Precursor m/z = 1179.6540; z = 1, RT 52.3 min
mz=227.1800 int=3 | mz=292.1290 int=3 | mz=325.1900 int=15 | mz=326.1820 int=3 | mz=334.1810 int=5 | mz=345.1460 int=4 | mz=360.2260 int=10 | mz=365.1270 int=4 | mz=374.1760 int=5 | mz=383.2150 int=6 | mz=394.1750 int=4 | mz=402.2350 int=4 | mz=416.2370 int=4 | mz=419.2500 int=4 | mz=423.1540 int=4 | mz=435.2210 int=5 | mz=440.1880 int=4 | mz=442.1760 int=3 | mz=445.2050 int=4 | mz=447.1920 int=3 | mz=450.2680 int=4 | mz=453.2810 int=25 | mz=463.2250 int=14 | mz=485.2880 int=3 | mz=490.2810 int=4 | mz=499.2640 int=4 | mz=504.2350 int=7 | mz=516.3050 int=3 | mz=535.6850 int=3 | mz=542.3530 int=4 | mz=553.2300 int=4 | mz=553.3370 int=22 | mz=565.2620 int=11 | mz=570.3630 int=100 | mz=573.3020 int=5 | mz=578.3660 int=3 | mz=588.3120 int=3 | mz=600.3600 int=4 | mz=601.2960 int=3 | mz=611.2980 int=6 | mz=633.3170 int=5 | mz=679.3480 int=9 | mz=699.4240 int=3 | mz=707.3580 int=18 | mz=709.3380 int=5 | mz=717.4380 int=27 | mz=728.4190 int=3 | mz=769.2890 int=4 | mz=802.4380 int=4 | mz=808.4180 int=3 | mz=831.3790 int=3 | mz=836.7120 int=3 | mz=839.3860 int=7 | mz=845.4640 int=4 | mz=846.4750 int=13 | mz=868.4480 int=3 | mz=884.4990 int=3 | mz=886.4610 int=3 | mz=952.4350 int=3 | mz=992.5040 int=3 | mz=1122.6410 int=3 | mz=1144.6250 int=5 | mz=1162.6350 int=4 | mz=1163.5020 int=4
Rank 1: GLYEFPLNKV, probability 99%
Modifications: none; Theoretical neutral mass: 1178.6336 Da; Error: +11.2 ppm; Matched intensity: 60%; Backbone bonds with an ion: 6 of 9; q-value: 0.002; From protein: tRNA (adenine(58)-N(1))-methyltransferase non-catalytic subunit TRM6 (TRMT6, Q9UJA5); Position in protein: 253-262; Neutral mass: 1178.647 Da
Fragment matches:
m/z 360.2260: y3 +NKV
m/z 570.3630: y5 +PL
m/z 717.4380: y6 +F
m/z 846.4750: y7 +E
m/z 1122.6410: y9 +LY
m/z 334.1810: b3 +GLY
m/z 463.2250: b4 +E
m/z 707.3580: b6 +FP
m/z 553.3370: y5-NH3
m/z 992.5040: y8-NH3
m/z 802.4380: b7-H2O
m/z 679.3480: a6
m/z 1162.6350: prec-NH3
m/z 325.1900: PLN internal
m/z 374.1760: EFP internal
m/z 440.1880: YEF internal
m/z 453.2810: PLNK internal

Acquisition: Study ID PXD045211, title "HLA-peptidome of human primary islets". Taxonomy: Homo sapiens. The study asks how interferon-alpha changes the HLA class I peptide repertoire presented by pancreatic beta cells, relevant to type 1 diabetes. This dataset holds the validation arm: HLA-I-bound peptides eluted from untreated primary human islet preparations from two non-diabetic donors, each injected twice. Sample conditions: material: pancreatic islets; clinical group: non-diabetic donor; treatment: none (untreated); extract: HLA class I-bound peptides (W6/32 immunoprecipitation). Was there a digestion step? No, the peptides were measured without protease treatment. Recorded on timsTOF SCP.